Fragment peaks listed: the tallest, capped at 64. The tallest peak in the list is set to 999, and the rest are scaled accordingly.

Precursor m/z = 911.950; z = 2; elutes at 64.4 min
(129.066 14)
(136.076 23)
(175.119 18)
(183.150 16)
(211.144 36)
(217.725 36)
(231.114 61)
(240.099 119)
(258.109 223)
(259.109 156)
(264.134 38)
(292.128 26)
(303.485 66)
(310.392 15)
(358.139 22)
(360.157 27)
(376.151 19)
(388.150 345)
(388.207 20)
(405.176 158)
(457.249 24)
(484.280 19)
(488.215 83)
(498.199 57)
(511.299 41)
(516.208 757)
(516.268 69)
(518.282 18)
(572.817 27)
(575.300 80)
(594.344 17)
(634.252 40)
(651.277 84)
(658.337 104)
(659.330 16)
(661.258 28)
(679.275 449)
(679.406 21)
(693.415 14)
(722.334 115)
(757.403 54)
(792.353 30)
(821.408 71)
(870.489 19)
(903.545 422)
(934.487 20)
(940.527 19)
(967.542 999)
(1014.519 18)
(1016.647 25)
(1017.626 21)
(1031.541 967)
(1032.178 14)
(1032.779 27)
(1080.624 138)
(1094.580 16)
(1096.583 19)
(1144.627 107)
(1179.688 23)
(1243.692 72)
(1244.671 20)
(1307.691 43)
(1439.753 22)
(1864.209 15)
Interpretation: [Gln->pyro-Glu]-QFEQYLPLVM[Oxidation]GPVM[Oxidation]R
P(correct): 0.99
Next best: nothing close
Modifications: cyclisation to pyroglutamate on the N-terminus, oxidation on M10 and oxidation on M14 | Calculated monoisotopic mass: 1821.8794 Da | Protein: FI07923p (Karybeta3, Q9VN44) | Location: 619-633 | Organism: Drosophila melanogaster | Neutral mass: 1821.885 Da | Residues the ladder does not order: Q1-F2, P12-M14
Matched peaks: 967.542 [y9-CH4SO], 1031.541 [y9], 516.208 [b4], 679.275 [b5], 388.150 [b3], 258.109 [internal EQ], 405.176 [internal FEQ], 259.109 [b2], 1080.624 [y10-CH4SO], 240.099 [internal EQ-H2O], 722.334 [y6], 1144.627 [y10], 658.337 [y6-CH4SO], 651.277 [a5], 488.215 [a4], 575.300 [y5], 1243.692 [y11-CH4SO], 821.408 [y7], 516.268 [y9++], 231.114 [a2], 498.199 [b4-H2O], 757.403 [y7-CH4SO], 1307.691 [y11], 511.299 [y5-CH4SO], 264.134 [internal QY-CO], 211.144 [internal LP], 792.353 [b6], 661.258 [b5-H2O], 360.157 [a3], 572.817 [y10++], 292.128 [internal QY], 457.249 [internal PLVM[Oxidation]], 136.076 [immonium Y], 934.487 [y8], 870.489 [y8-CH4SO], 175.119 [y1], 518.282 [y4], 1014.519 [y9-NH3], 183.150 [internal LP-CO]

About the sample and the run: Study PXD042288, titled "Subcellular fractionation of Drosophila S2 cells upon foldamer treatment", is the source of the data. The sample derives from Drosophila melanogaster. Recorded for this sample: material: cultured cells; medium: Schneider's Drosophila medium; time: 48 h. Digestion enzyme: trypsin. Instrument and fragmentation method: Q Exactive HF, HCD.